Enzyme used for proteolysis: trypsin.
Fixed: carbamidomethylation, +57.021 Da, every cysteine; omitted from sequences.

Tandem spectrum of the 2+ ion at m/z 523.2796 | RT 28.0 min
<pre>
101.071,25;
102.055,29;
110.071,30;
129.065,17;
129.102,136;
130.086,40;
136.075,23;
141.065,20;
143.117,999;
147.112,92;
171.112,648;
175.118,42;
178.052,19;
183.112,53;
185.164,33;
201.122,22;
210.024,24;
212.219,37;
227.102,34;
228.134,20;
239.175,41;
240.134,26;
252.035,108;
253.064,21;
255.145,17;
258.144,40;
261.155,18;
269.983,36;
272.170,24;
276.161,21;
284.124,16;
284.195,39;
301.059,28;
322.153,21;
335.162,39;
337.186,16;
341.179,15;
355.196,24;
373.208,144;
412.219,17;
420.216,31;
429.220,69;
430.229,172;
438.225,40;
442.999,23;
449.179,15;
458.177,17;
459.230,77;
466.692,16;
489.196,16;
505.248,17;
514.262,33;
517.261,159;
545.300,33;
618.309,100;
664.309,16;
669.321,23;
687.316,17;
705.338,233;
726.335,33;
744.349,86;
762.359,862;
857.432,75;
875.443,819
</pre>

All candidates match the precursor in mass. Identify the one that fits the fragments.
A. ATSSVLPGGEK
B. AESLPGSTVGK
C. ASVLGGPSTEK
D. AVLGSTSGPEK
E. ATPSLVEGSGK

D.

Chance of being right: 99%
Peak annotations: 143.117: a2; 762.359: y8; 875.443: y9; 171.112: b2; 705.338: y7; 430.229: y4; 517.261: y5; 373.208: y3; 129.102: y1-H2O; 618.309: y6; 147.112: y1; 744.349: y8-H2O; 857.432: y9-H2O; 429.220: y9-H2O^2; 438.225: y9^2; 130.086: y1-NH3; 258.144: y2-H2O; 284.195: b3; 227.102: int. PE; 102.055: immonium E; 355.196: y3-H2O; 412.219: y4-H2O; 284.124: int. GPE